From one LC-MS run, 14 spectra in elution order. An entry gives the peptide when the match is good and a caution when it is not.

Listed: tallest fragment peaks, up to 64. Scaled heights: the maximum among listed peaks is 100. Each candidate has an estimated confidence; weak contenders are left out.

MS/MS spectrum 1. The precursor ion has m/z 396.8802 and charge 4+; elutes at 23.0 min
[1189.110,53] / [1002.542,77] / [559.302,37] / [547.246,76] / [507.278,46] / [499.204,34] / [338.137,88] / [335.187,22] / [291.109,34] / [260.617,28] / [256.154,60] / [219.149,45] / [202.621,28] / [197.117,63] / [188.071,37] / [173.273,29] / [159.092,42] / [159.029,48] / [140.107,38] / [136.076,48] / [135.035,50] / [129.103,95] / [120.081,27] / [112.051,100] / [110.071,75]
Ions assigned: nothing assigned
Putative IDs: unknown

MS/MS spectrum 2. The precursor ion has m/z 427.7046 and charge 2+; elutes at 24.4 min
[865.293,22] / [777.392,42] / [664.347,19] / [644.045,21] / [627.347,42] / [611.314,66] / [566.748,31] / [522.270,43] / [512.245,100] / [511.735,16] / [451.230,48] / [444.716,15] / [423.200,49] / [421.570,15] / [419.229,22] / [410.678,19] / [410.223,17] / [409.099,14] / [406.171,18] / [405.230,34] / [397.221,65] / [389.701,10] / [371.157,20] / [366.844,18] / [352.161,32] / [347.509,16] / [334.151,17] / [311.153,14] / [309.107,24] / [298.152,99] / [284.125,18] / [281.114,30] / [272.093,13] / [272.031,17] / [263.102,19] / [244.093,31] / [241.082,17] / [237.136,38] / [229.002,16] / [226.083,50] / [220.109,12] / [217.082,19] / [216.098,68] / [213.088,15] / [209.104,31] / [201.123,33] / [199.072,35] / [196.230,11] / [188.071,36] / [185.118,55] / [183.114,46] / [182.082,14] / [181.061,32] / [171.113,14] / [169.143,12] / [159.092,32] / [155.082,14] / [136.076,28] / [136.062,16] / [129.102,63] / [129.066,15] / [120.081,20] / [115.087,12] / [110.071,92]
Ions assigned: 110.071 [immonium H] | 216.098 [a2] | 226.083 [b2-H2O] | 244.093 [b2] | 298.152 [y3] | 352.161 [internal DVH] | 397.221 [y4] | 423.200 [internal DVHA] | 451.230 [internal VDVH] | 512.245 [y5] | 611.314 [y6]
Putative IDs:
#1 NEVDVHAA	85%
#2 another sequence or form	15%
Chemical formula: C35H55N11O14 | Protein match: Ceruloplasmin (CP, P00450) | Residues the ladder does not order: N1-E2, H6-A8

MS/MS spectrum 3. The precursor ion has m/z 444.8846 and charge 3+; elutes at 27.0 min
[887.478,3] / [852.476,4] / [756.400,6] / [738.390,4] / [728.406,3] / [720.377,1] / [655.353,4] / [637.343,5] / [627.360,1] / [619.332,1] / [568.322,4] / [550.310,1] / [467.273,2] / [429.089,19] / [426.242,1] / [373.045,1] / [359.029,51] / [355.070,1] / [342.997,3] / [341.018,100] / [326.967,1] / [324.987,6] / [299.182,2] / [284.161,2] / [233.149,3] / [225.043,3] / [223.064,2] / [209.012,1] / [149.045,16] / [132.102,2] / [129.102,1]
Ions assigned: nothing assigned
Putative IDs: no peptide assigned
Seems to contain ions of: AARPATSTL, 2+, precursor 444.25. Ions: 132.102 [y1] | 233.149 [y2] | 299.182 [b3] | 467.273 [b5] | 568.322 [b6] | 655.353 [b7] | 756.400 [b8]

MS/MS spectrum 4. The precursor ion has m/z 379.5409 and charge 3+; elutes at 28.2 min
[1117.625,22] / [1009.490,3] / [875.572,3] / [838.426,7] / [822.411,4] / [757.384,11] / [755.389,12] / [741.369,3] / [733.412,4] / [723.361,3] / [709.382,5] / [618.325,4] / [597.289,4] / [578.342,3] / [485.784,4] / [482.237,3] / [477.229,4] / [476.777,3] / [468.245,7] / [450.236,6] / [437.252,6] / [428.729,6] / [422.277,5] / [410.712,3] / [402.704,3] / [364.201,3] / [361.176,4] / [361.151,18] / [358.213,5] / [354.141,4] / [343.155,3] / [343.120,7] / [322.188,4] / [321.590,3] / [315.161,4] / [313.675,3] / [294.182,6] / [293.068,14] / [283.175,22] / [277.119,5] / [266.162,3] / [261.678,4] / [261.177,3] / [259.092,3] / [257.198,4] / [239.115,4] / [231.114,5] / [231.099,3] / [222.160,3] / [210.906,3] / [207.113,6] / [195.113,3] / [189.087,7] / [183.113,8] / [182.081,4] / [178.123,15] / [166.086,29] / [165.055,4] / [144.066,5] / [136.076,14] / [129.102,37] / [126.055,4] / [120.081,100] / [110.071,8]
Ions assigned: nothing assigned
Putative IDs: no reliable match

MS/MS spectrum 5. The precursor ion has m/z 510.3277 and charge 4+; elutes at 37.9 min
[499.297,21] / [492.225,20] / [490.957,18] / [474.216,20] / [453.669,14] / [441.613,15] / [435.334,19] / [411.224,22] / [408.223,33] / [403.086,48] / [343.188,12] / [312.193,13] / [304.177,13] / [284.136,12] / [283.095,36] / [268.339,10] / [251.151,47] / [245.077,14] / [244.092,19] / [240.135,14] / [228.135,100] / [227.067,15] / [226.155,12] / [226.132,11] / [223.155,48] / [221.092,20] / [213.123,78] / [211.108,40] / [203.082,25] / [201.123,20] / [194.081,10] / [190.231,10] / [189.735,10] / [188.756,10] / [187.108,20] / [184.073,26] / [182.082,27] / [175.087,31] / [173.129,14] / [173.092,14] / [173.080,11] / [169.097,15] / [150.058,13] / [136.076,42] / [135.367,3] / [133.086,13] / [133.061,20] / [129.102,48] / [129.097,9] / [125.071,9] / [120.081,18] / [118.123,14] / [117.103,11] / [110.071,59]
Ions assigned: nothing assigned
Putative IDs: unassigned

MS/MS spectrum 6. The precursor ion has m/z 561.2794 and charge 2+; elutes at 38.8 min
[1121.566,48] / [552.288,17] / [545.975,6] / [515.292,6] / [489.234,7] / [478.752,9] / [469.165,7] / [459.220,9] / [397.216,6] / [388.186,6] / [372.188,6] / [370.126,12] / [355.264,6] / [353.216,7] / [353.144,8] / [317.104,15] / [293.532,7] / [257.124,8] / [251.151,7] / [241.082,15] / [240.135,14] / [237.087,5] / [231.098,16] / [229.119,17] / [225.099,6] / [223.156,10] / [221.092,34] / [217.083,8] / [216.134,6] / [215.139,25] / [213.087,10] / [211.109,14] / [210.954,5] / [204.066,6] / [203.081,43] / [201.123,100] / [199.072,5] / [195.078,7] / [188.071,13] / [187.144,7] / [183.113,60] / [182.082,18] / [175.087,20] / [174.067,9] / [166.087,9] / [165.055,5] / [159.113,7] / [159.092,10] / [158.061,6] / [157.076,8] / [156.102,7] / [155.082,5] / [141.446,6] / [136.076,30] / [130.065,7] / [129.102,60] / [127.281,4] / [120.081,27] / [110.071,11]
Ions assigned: nothing assigned
Putative IDs: not identified

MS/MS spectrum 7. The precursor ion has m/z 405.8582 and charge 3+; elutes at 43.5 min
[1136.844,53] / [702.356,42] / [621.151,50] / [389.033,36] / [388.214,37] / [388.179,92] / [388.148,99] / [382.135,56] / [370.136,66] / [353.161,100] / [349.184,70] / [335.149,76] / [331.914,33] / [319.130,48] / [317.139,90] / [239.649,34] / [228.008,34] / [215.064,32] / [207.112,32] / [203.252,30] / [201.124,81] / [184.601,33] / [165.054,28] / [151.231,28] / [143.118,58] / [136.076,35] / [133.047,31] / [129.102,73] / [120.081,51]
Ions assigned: nothing assigned
Putative IDs: no reliable match

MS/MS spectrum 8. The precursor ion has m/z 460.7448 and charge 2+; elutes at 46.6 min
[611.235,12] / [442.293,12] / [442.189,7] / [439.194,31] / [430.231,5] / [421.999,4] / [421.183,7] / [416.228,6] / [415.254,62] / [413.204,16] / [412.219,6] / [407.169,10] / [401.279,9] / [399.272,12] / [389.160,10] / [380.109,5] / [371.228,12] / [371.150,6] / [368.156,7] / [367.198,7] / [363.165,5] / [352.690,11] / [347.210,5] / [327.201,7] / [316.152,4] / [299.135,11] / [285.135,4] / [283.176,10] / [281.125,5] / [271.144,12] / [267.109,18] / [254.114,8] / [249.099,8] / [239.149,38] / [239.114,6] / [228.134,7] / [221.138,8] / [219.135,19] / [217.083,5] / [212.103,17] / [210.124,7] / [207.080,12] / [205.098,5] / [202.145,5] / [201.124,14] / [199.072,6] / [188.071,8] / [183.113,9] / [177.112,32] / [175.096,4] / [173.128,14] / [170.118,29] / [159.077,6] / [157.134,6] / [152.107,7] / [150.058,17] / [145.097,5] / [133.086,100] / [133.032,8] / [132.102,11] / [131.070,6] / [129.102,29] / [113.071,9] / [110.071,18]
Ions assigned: nothing assigned
Putative IDs: no reliable match

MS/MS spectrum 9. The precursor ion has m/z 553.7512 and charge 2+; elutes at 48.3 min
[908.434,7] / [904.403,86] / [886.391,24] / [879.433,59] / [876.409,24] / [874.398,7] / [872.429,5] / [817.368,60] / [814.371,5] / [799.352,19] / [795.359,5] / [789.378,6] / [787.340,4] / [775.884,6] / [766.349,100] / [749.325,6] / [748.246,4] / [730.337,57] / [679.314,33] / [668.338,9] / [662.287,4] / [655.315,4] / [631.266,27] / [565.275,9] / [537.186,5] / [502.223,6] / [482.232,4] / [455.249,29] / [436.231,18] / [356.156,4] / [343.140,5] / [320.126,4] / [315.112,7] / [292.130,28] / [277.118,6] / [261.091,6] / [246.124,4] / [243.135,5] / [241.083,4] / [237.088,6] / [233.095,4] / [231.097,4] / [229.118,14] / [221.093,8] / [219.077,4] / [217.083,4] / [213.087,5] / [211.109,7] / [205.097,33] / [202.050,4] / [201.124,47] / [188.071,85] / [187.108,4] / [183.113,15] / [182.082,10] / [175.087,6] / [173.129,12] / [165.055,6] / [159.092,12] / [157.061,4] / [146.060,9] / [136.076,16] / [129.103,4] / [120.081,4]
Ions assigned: nothing assigned
Putative IDs: no confident match
Seems to contain ions of: SEREEVSSW, 2+, precursor 554.75. Ions: 205.097 [y1] | 217.083 [b2] | 292.130 [y2] | 502.223 [b4] | 631.266 [b5] | 730.337 [b6] | 817.368 [b7] | 904.403 [b8]

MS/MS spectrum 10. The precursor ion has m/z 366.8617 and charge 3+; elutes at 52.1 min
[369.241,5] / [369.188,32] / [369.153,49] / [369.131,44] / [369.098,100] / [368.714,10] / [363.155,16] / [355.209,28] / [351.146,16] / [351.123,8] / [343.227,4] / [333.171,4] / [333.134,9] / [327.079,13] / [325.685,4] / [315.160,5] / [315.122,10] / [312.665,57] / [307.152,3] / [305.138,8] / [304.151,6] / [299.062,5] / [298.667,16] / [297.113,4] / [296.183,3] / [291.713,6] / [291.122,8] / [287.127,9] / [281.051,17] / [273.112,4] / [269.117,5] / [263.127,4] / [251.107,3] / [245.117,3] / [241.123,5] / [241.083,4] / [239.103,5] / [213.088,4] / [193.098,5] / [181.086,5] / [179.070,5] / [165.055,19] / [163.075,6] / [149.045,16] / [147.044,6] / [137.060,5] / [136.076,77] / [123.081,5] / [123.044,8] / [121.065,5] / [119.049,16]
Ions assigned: nothing assigned
Putative IDs: no reliable match

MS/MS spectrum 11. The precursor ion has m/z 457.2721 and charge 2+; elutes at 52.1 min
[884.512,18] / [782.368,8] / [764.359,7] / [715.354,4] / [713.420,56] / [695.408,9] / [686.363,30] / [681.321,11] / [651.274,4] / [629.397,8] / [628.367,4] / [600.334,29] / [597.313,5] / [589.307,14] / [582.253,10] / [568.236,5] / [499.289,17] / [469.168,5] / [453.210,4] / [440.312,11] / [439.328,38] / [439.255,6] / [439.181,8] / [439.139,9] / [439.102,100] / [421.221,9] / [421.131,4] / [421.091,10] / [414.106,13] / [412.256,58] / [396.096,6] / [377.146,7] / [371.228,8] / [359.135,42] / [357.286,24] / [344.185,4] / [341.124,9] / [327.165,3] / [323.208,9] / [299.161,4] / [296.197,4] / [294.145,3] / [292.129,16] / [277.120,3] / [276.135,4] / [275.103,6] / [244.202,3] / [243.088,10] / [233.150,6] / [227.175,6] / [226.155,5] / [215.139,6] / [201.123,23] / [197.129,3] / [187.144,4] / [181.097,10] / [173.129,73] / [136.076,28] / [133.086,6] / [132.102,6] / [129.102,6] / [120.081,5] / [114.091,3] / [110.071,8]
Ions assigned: 114.091 [y1-H2O] | 132.102 [y1] | 173.129 [a2] | 201.123 [b2] | 296.197 [b3-H2O] | 371.228 [b4] | 600.334 [y6] | 628.367 [b6] | 695.408 [y7-H2O] | 713.420 [y7]
Putative IDs:
#1 LSLGKEGPL	80%
#2 another sequence or form	20%

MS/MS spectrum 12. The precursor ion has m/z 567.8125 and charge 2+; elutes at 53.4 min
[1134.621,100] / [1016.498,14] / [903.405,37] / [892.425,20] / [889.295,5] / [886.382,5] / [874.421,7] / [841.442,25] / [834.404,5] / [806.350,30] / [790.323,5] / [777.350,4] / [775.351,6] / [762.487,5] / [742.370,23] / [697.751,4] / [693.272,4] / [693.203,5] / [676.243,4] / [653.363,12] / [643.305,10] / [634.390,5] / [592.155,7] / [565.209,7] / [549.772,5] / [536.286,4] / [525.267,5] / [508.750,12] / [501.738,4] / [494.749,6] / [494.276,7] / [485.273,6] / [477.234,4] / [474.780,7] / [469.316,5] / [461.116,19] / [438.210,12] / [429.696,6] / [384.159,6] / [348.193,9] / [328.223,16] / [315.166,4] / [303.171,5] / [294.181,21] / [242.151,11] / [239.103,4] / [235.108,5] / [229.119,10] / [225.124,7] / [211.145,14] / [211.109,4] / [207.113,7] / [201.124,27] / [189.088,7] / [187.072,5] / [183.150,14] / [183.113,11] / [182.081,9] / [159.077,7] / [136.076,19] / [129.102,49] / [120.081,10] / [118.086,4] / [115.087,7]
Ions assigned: 120.081 [immonium F] | 159.077 [a2] | 187.072 [b2] | 294.181 [y2] | 474.780 [y9++] | 485.273 [b10++] | 634.390 [y6] | 643.305 [b7] | 742.370 [b8] | 762.487 [y7] | 841.442 [b9] | 1134.621 [precursor]
Putative IDs:
#1 DAADKAAVVKF	98%
Chemical formula: C51H83N13O16 | Protein match: Heterogeneous nuclear ribonucleoprotein A0 (HNRNPA0, Q13151) | Residues the ladder does not order: D1-A2, A3-D4

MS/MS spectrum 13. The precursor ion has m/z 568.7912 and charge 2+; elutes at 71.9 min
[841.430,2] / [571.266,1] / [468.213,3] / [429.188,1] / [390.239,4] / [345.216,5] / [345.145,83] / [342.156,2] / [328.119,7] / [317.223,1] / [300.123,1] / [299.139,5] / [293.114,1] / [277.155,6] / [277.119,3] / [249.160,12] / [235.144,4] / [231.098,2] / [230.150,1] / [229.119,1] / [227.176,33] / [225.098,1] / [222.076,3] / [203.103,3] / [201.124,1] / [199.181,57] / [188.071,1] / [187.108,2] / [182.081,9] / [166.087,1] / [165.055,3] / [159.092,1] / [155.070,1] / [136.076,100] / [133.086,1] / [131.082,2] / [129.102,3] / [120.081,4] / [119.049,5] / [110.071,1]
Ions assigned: nothing assigned
Putative IDs: no peptide assigned

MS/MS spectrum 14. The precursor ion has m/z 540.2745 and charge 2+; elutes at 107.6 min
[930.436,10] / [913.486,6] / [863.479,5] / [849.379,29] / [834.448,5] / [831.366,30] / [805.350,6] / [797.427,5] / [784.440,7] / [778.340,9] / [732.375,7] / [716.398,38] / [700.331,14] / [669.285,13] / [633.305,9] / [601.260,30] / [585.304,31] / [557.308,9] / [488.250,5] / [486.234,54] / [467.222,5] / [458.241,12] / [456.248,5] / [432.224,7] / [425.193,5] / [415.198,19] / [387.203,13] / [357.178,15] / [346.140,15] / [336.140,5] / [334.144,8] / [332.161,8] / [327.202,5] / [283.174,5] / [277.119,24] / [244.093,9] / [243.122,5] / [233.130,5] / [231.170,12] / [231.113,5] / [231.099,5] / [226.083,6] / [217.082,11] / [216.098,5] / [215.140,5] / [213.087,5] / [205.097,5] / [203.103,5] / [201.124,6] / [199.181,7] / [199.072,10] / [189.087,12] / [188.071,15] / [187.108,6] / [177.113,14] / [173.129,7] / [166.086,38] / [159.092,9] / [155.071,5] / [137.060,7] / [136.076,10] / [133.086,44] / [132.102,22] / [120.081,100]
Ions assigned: 120.081 [immonium F] | 132.102 [y1] | 136.076 [immonium Y] | 189.087 [a2] | 199.072 [b2-H2O] | 217.082 [b2] | 231.170 [y2] | 332.161 [internal PYA] | 346.140 [b3-H2O] | 415.198 [internal PGPY] | 486.234 [internal PGPYA] | 585.304 [internal PGPYAV] | 716.398 [y7] | 778.340 [b7] | 831.366 [b8-H2O] | 849.379 [b8] | 930.436 [b9-H2O]
Putative IDs:
#1 DTFPGPYAVL	95%
Chemical formula: C52H74N10O15 | Protein match: H2.0-like homeobox protein (HLX, Q14774) | Residues the ladder does not order: D1-T2, P4-Y7

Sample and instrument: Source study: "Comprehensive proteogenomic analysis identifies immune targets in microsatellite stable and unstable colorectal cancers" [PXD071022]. The sample comes from Homo sapiens. Recorded for this sample: material: primary tumor tissue (large intestine); clinical group: colorectal adenocarcinoma; extract: HLA class I peptides (W6/32 immunoprecipitation). The peptides were analyzed without enzymatic digestion. Instrument: Orbitrap Ascend.